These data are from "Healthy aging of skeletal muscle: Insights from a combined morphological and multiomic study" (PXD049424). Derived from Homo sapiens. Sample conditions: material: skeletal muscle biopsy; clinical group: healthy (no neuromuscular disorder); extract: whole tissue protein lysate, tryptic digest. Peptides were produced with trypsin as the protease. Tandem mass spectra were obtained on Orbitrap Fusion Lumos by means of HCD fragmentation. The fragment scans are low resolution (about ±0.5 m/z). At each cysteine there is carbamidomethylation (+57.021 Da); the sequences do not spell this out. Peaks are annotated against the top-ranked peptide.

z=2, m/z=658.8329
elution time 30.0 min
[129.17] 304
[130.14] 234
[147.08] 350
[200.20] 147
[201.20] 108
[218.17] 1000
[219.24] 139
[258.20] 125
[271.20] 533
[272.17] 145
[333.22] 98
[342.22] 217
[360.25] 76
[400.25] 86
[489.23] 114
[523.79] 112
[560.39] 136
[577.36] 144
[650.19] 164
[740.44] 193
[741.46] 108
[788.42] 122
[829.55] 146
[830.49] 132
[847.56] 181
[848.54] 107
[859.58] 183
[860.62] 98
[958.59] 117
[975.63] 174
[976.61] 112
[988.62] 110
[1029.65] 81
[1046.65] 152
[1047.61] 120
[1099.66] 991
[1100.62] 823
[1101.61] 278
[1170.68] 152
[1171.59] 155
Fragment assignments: [(147.08, "y1 +K"), (218.17, "y2 +A"), (333.22, "y3 +D"), (577.36, "y5 +PF"), (847.56, "y7 +NR"), (975.63, "y8 +Q"), (1046.65, "y9 +A"), (523.79, "y9++"), (271.20, "b2 +(+27.99)-IE"), (342.22, "b3 +A"), (740.44, "b6 +QNR"), (1099.66, "b9 +PFD"), (1170.68, "b10 +A"), (129.17, "y1-H2O"), (200.20, "y2-H2O"), (560.39, "y5-NH3"), (829.55, "y7-H2O"), (958.59, "y8-NH3"), (1029.65, "y9-NH3"), (650.19, "precursor-H2O++"), (741.46, "b6 isotope"), (848.54, "y7 isotope"), (976.61, "y8 isotope"), (1047.61, "y9 isotope"), (1100.62, "b9 isotope")]
Possible identities:
  (+27.99)-IEAQNRPFDAK | highly likely, 85%
Mods: formylation on the N-terminus
Chemical formula: C57H89N17O19
Calculated mass: 1315.6521 Da
Precursor error: -0.6 ppm
Matched intensity: 76%
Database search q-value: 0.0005
Protein match: Myosin-2 (MYH2, Q9UKX2)
Position in protein: 25-35
Organism: Homo sapiens
Neutral mass: 1315.651 Da
Order not fixed by the main ion series: I1-E2, N5-R6, P7-F8